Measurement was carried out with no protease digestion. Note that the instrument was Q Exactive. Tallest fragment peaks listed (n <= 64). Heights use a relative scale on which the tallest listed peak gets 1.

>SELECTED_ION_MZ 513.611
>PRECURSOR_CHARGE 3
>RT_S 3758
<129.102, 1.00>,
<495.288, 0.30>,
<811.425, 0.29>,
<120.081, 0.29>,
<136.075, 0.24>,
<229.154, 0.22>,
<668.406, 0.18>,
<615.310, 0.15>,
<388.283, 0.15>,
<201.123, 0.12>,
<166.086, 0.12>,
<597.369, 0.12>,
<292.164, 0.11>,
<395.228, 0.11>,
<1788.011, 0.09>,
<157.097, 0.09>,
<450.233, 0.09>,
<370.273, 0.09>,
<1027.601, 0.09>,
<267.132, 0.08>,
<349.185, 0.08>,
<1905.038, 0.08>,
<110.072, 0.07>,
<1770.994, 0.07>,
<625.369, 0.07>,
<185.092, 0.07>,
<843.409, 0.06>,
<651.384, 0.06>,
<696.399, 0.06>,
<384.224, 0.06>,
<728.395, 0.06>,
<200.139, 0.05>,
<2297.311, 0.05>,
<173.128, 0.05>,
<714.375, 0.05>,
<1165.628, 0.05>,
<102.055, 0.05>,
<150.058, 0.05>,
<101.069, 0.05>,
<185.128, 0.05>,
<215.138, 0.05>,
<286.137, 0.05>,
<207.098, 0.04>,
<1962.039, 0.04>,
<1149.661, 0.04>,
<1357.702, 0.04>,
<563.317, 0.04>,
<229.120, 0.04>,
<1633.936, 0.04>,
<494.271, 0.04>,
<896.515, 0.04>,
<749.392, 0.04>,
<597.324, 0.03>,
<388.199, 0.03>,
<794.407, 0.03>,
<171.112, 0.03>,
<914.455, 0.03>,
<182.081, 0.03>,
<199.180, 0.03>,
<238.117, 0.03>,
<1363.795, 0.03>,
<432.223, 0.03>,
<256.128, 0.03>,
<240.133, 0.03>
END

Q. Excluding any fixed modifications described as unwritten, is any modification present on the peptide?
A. No, nothing to report.

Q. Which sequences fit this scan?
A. PSAKQLADIGYKTF
Conf.: very strong, 99%
Not ruled out: none close

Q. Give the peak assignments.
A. 101.069 -> Imm-Q, 120.081 -> Imm-F, 136.075 -> Imm-Y, 157.097 -> a2, 166.086 -> y1, 185.092 -> b2, 238.117 -> b3-H2O, 256.128 -> b3, 267.132 -> y2, 286.137 -> int(DIG), 349.185 -> int(GYK), 384.224 -> b4, 395.228 -> y3, 450.233 -> int(GYKT), 494.271 -> b5-H2O, 597.369 -> a6, 615.310 -> y5, 625.369 -> b6, 668.406 -> a7, 696.399 -> b7, 728.395 -> y6, 794.407 -> b8-NH3, 811.425 -> b8, 843.409 -> y7, 914.455 -> y8

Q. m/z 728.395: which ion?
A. m/z 728.395: y6, the last 6 residues (IGYKTF), charge 1+.